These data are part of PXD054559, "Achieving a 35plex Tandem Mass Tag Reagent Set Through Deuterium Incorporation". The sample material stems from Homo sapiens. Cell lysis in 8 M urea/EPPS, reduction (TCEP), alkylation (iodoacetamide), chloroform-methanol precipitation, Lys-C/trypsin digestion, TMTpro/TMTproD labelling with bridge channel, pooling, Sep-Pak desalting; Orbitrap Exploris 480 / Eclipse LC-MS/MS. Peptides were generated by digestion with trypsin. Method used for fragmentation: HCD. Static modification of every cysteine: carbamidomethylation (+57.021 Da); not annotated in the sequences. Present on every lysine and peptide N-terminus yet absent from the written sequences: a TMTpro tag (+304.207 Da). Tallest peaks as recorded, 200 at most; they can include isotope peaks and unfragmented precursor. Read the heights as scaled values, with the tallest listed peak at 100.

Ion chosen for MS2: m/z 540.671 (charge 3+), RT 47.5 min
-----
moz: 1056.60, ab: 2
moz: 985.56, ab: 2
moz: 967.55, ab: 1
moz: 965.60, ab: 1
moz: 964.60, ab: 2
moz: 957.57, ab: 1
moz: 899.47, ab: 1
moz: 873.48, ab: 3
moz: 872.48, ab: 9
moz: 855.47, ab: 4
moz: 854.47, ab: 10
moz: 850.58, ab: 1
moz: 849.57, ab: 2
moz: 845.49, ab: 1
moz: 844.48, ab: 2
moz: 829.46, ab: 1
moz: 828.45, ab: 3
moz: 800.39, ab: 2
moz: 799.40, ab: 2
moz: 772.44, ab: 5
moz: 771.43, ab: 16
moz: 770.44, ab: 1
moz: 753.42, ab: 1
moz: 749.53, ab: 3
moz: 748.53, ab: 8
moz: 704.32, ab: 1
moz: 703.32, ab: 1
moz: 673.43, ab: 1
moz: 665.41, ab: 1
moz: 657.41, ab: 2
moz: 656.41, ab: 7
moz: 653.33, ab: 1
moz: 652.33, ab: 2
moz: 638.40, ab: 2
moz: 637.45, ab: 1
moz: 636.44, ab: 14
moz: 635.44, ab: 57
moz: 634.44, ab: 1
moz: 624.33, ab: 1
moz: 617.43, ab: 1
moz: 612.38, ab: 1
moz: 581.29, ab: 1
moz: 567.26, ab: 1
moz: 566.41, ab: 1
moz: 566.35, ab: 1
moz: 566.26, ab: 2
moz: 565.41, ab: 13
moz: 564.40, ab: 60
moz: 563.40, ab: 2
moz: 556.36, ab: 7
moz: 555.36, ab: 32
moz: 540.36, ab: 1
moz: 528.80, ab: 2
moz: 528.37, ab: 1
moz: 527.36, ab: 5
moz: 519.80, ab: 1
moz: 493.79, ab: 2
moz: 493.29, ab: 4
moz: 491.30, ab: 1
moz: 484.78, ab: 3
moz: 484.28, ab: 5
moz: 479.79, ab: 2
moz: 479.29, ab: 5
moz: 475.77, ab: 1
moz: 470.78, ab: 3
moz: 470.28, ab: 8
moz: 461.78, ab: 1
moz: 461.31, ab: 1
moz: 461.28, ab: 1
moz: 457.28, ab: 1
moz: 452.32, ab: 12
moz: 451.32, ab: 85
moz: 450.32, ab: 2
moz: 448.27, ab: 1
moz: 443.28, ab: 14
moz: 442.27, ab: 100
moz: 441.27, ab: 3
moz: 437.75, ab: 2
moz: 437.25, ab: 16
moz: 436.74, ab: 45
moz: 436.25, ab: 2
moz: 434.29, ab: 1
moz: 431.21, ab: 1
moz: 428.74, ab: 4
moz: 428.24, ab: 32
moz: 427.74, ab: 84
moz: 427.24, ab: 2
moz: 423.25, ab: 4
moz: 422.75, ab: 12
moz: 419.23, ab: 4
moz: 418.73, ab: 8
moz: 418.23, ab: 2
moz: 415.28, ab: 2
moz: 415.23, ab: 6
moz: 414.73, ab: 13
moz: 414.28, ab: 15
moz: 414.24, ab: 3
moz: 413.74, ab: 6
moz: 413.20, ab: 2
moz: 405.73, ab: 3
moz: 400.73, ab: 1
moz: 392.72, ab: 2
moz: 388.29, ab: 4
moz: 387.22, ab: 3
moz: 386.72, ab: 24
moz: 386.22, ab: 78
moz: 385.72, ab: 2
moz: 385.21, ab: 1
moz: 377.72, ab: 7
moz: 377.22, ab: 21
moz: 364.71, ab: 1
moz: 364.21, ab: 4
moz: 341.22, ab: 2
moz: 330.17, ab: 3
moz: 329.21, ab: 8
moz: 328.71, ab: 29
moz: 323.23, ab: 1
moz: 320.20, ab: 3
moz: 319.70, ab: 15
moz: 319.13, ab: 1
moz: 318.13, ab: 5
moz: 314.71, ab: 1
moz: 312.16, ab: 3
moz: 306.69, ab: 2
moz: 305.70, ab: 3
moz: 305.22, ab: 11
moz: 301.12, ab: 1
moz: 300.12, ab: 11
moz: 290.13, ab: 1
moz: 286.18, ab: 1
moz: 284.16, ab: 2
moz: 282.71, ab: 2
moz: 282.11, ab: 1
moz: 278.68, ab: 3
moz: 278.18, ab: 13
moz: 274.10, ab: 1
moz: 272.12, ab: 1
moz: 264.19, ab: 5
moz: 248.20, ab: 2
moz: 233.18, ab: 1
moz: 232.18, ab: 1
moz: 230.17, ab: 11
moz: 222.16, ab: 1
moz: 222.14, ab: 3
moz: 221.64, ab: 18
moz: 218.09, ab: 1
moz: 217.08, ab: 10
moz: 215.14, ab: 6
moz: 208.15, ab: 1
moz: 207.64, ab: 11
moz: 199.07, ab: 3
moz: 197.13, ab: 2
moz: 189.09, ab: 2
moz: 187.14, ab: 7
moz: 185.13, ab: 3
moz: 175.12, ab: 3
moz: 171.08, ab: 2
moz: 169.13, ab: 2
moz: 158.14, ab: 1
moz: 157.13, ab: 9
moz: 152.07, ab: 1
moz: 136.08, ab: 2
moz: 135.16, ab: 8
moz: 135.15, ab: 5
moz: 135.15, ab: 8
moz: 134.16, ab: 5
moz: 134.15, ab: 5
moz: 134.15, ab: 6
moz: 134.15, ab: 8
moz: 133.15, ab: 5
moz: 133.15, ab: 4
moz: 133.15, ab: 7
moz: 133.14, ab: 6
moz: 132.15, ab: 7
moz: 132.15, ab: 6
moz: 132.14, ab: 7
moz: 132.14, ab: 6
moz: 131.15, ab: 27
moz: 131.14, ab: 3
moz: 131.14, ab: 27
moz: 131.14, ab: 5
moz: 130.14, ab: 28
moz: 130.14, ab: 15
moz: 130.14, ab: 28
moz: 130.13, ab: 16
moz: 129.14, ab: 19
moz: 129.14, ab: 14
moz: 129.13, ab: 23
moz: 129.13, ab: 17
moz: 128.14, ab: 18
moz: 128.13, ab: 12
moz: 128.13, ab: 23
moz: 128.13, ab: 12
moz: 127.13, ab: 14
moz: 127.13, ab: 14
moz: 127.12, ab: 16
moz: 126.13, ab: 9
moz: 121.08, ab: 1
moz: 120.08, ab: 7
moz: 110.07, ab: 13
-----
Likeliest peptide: HITDTLALK (near certain, 99%)
Mods: only the fixed ones | Elemental formula: C61[13C]14H128N14[15N]4O20 | Share of listed intensity explained: 88% | Backbone bonds with an ion: 8 of 8 | From protein: Threonine--tRNA ligase, mitochondrial (TARS2, Q9BW92) | Species: Homo sapiens | Observed mass: 1618.991 Da
Interpreted peaks: 451.32 (y1+) | 564.40 (y2+) | 282.71 (y2++) | 635.44 (y3+) | 748.53 (y4+) | 849.57 (y5+) | 964.60 (y6+) | 442.27 (b1+) | 221.64 (b1++) | 555.36 (b2+) | 278.18 (b2++) | 656.41 (b3+) | 328.71 (b3++) | 771.43 (b4+) | 386.22 (b4++) | 872.48 (b5+) | 436.74 (b5++) | 985.56 (b6+) | 493.29 (b6++) | 1056.60 (b7+) | 528.80 (b7++) | 434.29 (y1-NH3+) | 617.43 (y3-H2O+) | 638.40 (b3-H2O+) | 319.70 (b3-H2O++) | 753.42 (b4-H2O+) | 377.22 (b4-H2O++) | 854.47 (b5-H2O+) | 427.74 (b5-H2O++) | 967.55 (b6-H2O+) | 484.28 (b6-H2O++) | 519.80 (b7-H2O++) | 414.28 (a1+) | 527.36 (a2+) | 844.48 (a5+) | 957.57 (a6+) | 157.13 (internal-LA-CO) | 185.13 (internal-LA) | 187.14 (internal-IT-CO) | 189.09 (internal-TD-CO) | 197.13 (internal-IT-H2O) | 199.07 (internal-TD-H2O) | 215.14 (internal-IT) | 217.08 (internal-TD) | 286.18 (internal-TLA) | 300.12 (internal-TDT-H2O) | 312.16 (internal-ITD-H2O) | 318.13 (internal-TDT) | 330.17 (internal-ITD) | 431.21 (internal-ITDT) | 110.07 (immonium H) | 305.22 (cleaved tag) | 126.13 (reporter) | 127.12 (reporter) | 127.13 (reporter) | 127.13 (reporter) | 128.13 (reporter) | 128.13 (reporter) | 128.13 (reporter) | 128.14 (reporter) | 129.13 (reporter) | 129.13 (reporter) | 129.14 (reporter) | 129.14 (reporter) | 130.13 (reporter) | 130.14 (reporter) | 130.14 (reporter) | 130.14 (reporter) | 131.14 (reporter) | 131.14 (reporter) | 131.14 (reporter) | 131.15 (reporter) | 132.14 (reporter) | 132.14 (reporter) | 132.15 (reporter) | 132.15 (reporter) | 133.14 (reporter) | 133.15 (reporter) | 133.15 (reporter) | 133.15 (reporter) | 134.15 (reporter) | 134.15 (reporter) | 134.15 (reporter) | 134.16 (reporter) | 135.15 (reporter) | 135.15 (reporter) | 135.16 (reporter) | 158.14 (internal-LA-CO M+1) | 218.09 (internal-TD M+1) | 222.14 (b1++ M+1) | 278.68 (b2++ M+1) | 301.12 (internal-TDT-H2O M+1) | 319.13 (internal-TDT M+1) | 320.20 (b3-H2O++ M+1) | 329.21 (b3++ M+1) | 377.72 (b4-H2O++ M+1) | 386.72 (b4++ M+1) | 387.22 (b4++ M+2) | 415.28 (a1+ M+1) | 428.24 (b5-H2O++ M+1) | 428.74 (b5-H2O++ M+2) | 437.25 (b5++ M+1) | 437.75 (b5++ M+2) | 443.28 (b1+ M+1) | 452.32 (y1+ M+1) | 484.78 (b6-H2O++ M+1) | 493.79 (b6++ M+1) | 528.37 (a2+ M+1) | 556.36 (b2+ M+1) | 565.41 (y2+ M+1) | 566.41 (y2+ M+2) | 636.44 (y3+ M+1) | 637.45 (y3+ M+2) | 657.41 (b3+ M+1) | 749.53 (y4+ M+1) | 772.44 (b4+ M+1) | 845.49 (a5+ M+1) | 850.58 (y5+ M+1) | 855.47 (b5-H2O+ M+1) | 873.48 (b5+ M+1) | 965.60 (y6+ M+1)